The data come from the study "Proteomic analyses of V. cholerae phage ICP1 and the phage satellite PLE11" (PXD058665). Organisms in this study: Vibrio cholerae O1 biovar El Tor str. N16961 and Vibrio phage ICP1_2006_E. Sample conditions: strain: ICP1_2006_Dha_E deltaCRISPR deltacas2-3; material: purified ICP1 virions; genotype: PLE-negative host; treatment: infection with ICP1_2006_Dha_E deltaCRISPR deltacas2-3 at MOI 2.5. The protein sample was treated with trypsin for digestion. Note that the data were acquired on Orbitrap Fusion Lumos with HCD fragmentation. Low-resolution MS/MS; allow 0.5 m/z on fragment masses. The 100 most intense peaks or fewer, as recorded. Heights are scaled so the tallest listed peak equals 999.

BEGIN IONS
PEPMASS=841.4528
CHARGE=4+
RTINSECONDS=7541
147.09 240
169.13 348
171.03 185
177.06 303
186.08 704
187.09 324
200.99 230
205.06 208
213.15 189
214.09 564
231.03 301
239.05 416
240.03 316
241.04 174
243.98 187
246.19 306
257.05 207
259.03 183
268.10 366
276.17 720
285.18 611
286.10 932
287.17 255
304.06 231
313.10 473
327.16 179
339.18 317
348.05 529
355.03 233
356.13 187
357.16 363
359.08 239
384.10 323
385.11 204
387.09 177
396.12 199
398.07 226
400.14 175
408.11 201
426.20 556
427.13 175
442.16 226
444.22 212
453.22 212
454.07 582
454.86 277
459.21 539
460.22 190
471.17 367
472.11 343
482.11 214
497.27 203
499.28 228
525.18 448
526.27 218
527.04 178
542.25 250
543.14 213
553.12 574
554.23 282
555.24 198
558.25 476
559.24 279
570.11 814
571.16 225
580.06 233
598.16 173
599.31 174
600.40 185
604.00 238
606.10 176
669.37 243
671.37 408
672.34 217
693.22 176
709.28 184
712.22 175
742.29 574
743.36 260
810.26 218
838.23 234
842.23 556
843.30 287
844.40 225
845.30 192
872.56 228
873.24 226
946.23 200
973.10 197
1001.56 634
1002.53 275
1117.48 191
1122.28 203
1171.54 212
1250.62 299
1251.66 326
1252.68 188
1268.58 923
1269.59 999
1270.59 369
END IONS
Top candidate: ADVANVVGFIDDQQFGE[Methyl]FKPAVGTTALVNVVK (moderate); else ADVANVVGFIDDQQFGEFK[Methyl]PAVGTTALVNVVK (very low)
Too few site-determining ions to place the modification firmly.
Interpreted peaks (first sequence): y1 (147.09); y2 (246.19); b3-H2O (268.10); b3 (286.10); y3-H2O (327.16); b4 (357.16); y4-NH3 (442.16); y4 (459.21); y4 iso1 (460.22); b5 (471.17); y5 (558.25); b6 (570.11); b6 iso1 (571.16); b7 (669.37); y6 (671.37); y6 iso1 (672.34); b8-NH3 (709.28); y7 (742.29); y7 iso1 (743.36); y17++ (872.56); y18++ (946.23); y10 (1001.56); y10 iso1 (1002.53); y12 (1171.54); b24-H2O++ or y13-NH3 (1251.66); y13 (1268.58)